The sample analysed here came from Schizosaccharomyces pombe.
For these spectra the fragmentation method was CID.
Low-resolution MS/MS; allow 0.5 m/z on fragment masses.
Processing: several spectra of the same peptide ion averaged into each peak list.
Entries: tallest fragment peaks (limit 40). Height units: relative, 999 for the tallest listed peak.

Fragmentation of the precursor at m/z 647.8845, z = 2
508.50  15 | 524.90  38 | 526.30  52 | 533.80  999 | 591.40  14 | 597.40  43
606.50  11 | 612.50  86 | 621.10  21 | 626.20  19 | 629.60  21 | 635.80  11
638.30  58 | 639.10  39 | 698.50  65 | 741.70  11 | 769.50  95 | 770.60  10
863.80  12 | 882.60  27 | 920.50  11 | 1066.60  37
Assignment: LDPSLAPILLDK
ID confidence: 0.99
Mods: none; Formula: C60H103N13O18; Matched intensity: 81%; Protein match: U3 small nucleolar RNA-associated protein 5 (utp5, Q9HE11); Position in protein: 496-507; Protein's organism: Schizosaccharomyces pombe
Annotated peaks: 698.50 y6, 769.50 y7 +A, 882.60 y8 +L, 1066.60 y10 +PS, 533.80 y10²⁺, 526.30 b5, 597.40 b6 +A, 524.90 y10-H2O²⁺, 770.60 y7+i